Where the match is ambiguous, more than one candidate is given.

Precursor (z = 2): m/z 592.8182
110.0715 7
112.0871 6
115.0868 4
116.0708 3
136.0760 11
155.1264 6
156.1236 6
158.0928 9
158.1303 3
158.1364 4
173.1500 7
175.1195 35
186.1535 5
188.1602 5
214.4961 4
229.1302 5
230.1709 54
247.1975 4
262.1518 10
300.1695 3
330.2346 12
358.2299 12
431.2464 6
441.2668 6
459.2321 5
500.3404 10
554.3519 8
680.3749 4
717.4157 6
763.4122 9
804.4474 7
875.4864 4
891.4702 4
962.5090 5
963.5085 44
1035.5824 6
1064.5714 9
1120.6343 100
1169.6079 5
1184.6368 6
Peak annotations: 175.1195 [y1] | 680.3749 [y6] | 358.2299 [b1] | 158.0928 [y1-NH3] | 229.1302 [y2-NH3] | 300.1695 [y3-NH3] | 441.2668 [b2-CH4SO] | 554.3519 [b3-CH4SO] | 717.4157 [b4-CH4SO] | 763.4122 [b4-H2O] | 804.4474 [b5-CH4SO] | 875.4864 [b6-CH4SO] | 330.2346 [a1] | 1184.6368 [prec] | 112.0871 [R-NH3 immonium] | 136.0760 [Y immonium] | 230.1709 [tag ion]
Peptide call: (+229.16)-QM(+15.99)IYSAAR - very likely
PTMs: a TMT 6/10/11-plex tag on the N-terminus and oxidation on M2
Formula: C48[13C]4H86N13[15N]O15S
Calculated mass: 1183.6222 Da
Share of listed intensity explained: 43%
Bonds covered: 3 of 7
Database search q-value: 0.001
Taxon: Homo sapiens

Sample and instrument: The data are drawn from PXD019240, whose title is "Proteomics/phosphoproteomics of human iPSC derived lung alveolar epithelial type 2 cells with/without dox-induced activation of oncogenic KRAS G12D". Taxon: Homo sapiens. Protease used: trypsin. The measurements were made on Q Exactive HF-X. Fragment peaks have been charge-reduced to 1+ wherever their charge could be determined.